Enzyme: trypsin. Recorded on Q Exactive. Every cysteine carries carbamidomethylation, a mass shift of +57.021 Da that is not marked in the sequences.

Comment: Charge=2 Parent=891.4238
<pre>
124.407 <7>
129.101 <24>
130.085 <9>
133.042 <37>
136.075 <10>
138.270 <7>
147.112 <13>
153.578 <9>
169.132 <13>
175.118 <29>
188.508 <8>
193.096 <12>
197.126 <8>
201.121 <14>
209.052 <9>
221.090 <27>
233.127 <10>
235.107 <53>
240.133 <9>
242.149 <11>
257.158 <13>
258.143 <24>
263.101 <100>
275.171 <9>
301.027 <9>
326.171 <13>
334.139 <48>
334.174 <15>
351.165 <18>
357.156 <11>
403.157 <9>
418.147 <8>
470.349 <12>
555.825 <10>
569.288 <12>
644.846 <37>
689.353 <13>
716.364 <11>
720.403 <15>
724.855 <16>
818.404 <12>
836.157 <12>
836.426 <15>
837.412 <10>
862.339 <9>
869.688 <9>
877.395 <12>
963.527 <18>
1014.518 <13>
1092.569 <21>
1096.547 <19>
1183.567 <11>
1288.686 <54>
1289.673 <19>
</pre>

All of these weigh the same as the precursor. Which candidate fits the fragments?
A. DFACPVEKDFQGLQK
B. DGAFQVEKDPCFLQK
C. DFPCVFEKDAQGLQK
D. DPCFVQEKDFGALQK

Option A. The b and y ion matches total 10 for A, 2 for B, 3 for C and 2 for D.

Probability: 0.99
What each peak is: 129.10 y1-H2O, 130.09 y1-NH3, 133.04 immonium C(cam), 147.11 y1, 169.13 int(PV-CO), 197.13 int(PV), 235.11 a2, 242.15 int(LQ), 257.16 y2-H2O, 258.14 y2-NH3, 263.10 b2, 275.17 y2, 326.17 int(PVE), 334.14 b3, 357.16 int(CPV), 569.29 int(PVEKD), 644.85 y11^2, 716.36 int(PVEKDF), 720.40 y6, 724.86 y12^2, 818.40 y7-NH3, 963.53 y8, 1092.57 y9, 1288.69 y11